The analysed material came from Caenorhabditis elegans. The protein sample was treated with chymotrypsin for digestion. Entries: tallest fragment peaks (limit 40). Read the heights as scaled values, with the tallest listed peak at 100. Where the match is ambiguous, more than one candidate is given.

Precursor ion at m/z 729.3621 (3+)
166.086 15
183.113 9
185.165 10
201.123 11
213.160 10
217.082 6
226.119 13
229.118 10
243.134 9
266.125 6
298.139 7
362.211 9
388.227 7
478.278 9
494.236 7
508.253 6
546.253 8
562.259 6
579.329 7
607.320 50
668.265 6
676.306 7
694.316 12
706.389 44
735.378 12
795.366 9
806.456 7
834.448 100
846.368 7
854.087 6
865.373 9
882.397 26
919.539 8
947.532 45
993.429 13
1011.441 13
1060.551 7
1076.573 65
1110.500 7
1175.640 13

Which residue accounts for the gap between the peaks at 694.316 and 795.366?
The gap is 101.050, which matches threonine (T), residue mass 101.048.

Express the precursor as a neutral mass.
The expression (m/z − 1.00728) × 3 evaluates to 2185.064 Da.

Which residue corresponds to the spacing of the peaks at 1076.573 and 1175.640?
The separation is 99.067, consistent with valine (V) at residue mass 99.068.

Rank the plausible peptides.
1) VLQHEVQLEVESTDKNGNF: very strong, 99%

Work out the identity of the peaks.
166.09 y1; 185.17 a2; 201.12 internal EV-CO; 213.16 b2; 217.08 internal ES; 229.12 internal EV; 243.13 internal LE; 266.13 internal QH; 478.28 b4; 494.24 internal QHEV; 508.25 internal LQHE; 562.26 y5-NH3; 579.33 a5; 607.32 b5; 676.31 y6-H2O; 694.32 y6; 706.39 b6; 795.37 y7; 806.46 a7; 834.45 b7; 865.37 y8-NH3; 882.40 y8; 919.54 a8; 947.53 b8; 993.43 y9-H2O; 1011.44 y9; 1076.57 b9; 1110.50 y10; 1175.64 b10

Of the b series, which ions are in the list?
b2, b4, b5, b6, b7, b8, b9 and b10.

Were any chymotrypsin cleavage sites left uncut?
Yes; the enzyme missed 2, after L2 and L8.

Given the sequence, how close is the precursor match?
Referenced to the computed m/z of 729.3623, the error is -0.3 ppm.